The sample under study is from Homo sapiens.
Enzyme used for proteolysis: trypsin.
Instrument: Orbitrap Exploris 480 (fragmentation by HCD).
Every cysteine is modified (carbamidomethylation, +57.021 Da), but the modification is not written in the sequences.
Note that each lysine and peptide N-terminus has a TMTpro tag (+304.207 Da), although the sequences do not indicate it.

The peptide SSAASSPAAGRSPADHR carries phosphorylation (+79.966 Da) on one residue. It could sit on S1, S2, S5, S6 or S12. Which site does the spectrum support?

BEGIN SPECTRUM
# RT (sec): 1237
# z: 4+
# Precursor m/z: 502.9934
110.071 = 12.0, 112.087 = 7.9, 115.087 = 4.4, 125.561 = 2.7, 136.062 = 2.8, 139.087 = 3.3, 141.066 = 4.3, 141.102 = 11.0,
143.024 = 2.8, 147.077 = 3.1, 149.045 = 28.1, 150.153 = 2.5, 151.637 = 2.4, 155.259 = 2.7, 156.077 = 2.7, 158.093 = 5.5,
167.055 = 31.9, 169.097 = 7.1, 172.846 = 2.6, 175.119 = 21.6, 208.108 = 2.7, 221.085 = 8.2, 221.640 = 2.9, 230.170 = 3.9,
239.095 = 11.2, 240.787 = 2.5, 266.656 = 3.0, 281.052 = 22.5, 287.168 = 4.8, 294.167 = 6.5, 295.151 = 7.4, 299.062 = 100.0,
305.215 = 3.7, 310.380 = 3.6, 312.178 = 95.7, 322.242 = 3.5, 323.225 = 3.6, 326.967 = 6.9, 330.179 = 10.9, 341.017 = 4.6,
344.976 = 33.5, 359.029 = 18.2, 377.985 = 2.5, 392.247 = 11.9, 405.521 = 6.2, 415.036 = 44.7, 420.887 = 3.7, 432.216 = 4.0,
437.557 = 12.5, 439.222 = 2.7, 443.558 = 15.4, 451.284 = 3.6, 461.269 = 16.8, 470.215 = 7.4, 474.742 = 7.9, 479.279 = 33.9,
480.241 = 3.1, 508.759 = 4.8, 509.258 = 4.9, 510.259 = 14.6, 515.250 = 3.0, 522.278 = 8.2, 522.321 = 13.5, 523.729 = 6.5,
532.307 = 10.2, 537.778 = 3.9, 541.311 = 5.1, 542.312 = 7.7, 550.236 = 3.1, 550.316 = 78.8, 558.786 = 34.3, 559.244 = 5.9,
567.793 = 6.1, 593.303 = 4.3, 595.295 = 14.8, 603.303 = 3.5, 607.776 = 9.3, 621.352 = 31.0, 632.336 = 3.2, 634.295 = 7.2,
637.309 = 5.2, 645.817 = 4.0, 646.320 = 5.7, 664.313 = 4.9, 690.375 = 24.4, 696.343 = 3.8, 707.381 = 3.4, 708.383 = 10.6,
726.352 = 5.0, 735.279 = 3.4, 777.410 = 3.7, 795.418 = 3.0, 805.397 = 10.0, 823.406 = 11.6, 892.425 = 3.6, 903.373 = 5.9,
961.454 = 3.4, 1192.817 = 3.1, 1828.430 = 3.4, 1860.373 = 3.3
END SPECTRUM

It sits on S12: SSAASSPAAGRS[Phospho]PADHR. The modification must be on S12, not on S6, to fit y11^3 at 405.521, y9^2 at 523.729 and y11^2 at 607.776. Placement on S12 fits y9^2 at 523.729, y11^2 at 607.776 and b5 at 708.383; placement on S5 does not. On the basis of b2 at 479.279, b3 at 550.316 and b4 at 621.352, the site that fits is S12, not S2.

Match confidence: 99%
Peak annotations:
175.119: y1
312.178: y2
595.295: y5
523.729: y9^2
559.244: y10^2
607.776: y11^2
405.521: y11^3
392.247: b1
479.279: b2
550.316: b3
621.352: b4
708.383: b5
795.418: b6
158.093: y1-17
294.167: y2-18
295.151: y2-17
664.313: y6-98
439.222: y8-98^2
474.742: y9-98^2
510.259: y10-98^2
558.786: y11-98^2
645.817: y13-98^2
461.269: b2-18
532.307: b3-18
690.375: b5-18
777.410: b6-18
707.381: b13-98^2
451.284: a2
522.321: a3
141.102: internal PA-28
169.097: internal PA
110.071: H immonium
112.087: R-17 immonium
305.215: whole tag
646.320: y13-98^2 iso1